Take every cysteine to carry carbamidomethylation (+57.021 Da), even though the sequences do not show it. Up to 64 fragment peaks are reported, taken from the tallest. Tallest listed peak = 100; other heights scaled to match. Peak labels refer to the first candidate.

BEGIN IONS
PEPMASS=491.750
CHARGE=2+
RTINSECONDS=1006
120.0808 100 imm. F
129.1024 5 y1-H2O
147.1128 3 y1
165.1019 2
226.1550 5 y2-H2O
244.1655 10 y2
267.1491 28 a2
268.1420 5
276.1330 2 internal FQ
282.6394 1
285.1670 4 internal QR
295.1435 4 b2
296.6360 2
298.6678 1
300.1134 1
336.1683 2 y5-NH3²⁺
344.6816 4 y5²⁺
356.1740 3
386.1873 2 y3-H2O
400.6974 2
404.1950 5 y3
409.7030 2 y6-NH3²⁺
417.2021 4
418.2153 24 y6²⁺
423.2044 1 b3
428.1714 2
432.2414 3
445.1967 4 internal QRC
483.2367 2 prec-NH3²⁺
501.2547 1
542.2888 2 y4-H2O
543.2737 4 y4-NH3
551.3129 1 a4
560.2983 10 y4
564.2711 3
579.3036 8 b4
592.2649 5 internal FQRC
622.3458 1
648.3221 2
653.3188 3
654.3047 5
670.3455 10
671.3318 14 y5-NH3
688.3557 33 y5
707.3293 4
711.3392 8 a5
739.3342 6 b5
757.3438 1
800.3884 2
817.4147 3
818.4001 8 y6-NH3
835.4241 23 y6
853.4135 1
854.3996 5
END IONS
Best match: FFQRCPK
Reliability: 0.99
Modifications: only the fixed ones; Theoretical neutral mass: 981.4855 Da; Share of listed intensity explained: 83%; Order taken from the database: none

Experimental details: These are HCD spectra. Source: synthetic peptides.